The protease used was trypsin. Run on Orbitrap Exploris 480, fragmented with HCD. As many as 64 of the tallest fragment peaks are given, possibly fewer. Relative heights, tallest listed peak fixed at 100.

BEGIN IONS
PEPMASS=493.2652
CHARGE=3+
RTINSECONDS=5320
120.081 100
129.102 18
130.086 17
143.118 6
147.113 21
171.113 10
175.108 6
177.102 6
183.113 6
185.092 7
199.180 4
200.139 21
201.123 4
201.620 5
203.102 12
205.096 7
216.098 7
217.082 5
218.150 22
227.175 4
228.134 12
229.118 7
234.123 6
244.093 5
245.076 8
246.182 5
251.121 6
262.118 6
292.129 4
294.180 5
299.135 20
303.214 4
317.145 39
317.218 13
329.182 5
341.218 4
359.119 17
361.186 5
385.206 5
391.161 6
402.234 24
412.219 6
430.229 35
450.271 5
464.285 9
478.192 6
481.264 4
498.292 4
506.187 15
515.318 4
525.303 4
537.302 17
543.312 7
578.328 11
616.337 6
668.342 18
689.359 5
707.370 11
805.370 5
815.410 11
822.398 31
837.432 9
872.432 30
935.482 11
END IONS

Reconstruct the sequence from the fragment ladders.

Precursor m/z 493.2652, charge 3+, neutral mass 1476.774 Da.

We read the y series from the C-terminus, starting from water plus a proton (19.018):
y1 147.113: +128.095 = K
y2 218.150: +71.037 = A
y3 317.218: +99.068 = V
y4 464.285: +147.067 = F
y5 578.328: +114.043 = N
y6 707.370: +129.042 = E
y7 822.398: +115.028 = D
y8 935.482: +113.084 = L/I
Step from the last y ion to MH+: 542.30 = a gap that this step does not resolve

The b series is read from the N-terminus and starts from a proton (1.007):
b2 203.102: +202.095 = a gap, perhaps A + M, or T + T
b3 317.145: +114.043 = N
b4 430.229: +113.084 = L/I
b5 543.312: +113.083 = L/I

These steps get as far as <202.095>NLLLDENFVAK, leaving the gaps open. L = Leu or Ile.

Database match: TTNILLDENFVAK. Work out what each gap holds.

TT weighs 202.095, for the gap of 202.095.
Whole peptide: calculated 1476.782 Da, measured 1476.774.

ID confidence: 0.99
Peaks accounted for: 147.113 is y1; 218.150 is y2; 317.218 is y3; 464.285 is y4; 578.328 is y5; 707.370 is y6; 822.398 is y7; 935.482 is y8; 203.102 is b2; 317.145 is b3; 430.229 is b4; 543.312 is b5; 129.102 is y1-H2O; 130.086 is y1-NH3; 200.139 is y2-H2O; 201.123 is y2-NH3; 689.359 is y6-H2O; 805.370 is y7-NH3; 185.092 is b2-H2O; 299.135 is b3-H2O; 412.219 is b4-H2O; 525.303 is b5-H2O; 175.108 is a2; 402.234 is a4; 515.318 is a5; 143.118 is internal-VA-CO; 171.113 is internal-VA; 199.180 is internal-IL-CO; 216.098 is internal-TN; 217.082 is internal-DE-CO; 227.175 is internal-IL; 228.134 is internal-NI; 229.118 is internal-LD; 234.123 is internal-NF-CO; 244.093 is internal-EN; 245.076 is internal-DE; 262.118 is internal-NF; 329.182 is internal-TNI; 341.218 is internal-NIL; 359.119 is internal-DEN; 361.186 is internal-NFV; 391.161 is internal-ENF; 506.187 is internal-DENF; 120.081 is F immonium